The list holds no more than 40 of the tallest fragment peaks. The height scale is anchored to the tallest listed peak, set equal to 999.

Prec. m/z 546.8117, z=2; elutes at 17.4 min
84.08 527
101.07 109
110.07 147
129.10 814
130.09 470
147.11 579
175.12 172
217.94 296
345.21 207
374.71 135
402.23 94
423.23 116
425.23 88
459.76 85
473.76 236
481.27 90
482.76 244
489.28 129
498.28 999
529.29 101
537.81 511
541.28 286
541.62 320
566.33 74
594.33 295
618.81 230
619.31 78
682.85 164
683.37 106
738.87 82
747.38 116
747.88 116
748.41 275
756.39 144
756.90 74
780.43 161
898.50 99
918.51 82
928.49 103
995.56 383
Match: PPARTAPGPTK, very high
PTMs: none | Precursor mass error: +0.1 ppm | Source protein: Treacle protein (Tcof1, O08784) | Position in protein: 231-241 | Species: Mus musculus
Explained peaks:
84.08 527 imm K-NH3
101.07 109 none
110.07 147 none
129.10 814 y1-H2O
130.09 470 y1-NH3
147.11 579 y1
175.12 172 none
217.94 296 none
345.21 207 y3
374.71 135 b8++
402.23 94 y4
423.23 116 b9++
425.23 88 none
459.76 85 none
473.76 236 b10++
481.27 90 y5-H2O
482.76 244 none
489.28 129 y10-H2O++
498.28 999 y10++
529.29 101 none
537.81 511 prec-H2O++
541.28 286 none
541.62 320 none
566.33 74 none
594.33 295 b6
618.81 230 none
619.31 78 none
682.85 164 none
683.37 106 none
738.87 82 none
747.38 116 none
747.88 116 none
748.41 275 b8
756.39 144 none
756.90 74 none
780.43 161 none
898.50 99 y9
918.51 82 none
928.49 103 b10-H2O
995.56 383 y10

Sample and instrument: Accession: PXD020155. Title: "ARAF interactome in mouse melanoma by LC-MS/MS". Origin (species): Mus musculus. Experimental condition: strain: NRAS-mutated mouse melanoma cells; material: cultured melanoma cells; medium: HAM F-12 with 10% fetal bovine serum; extract: anti-ARAF immunoprecipitation, on-bead tryptic digest. The protease used was trypsin. Note that the data were acquired on Q Exactive HF-X with HCD fragmentation.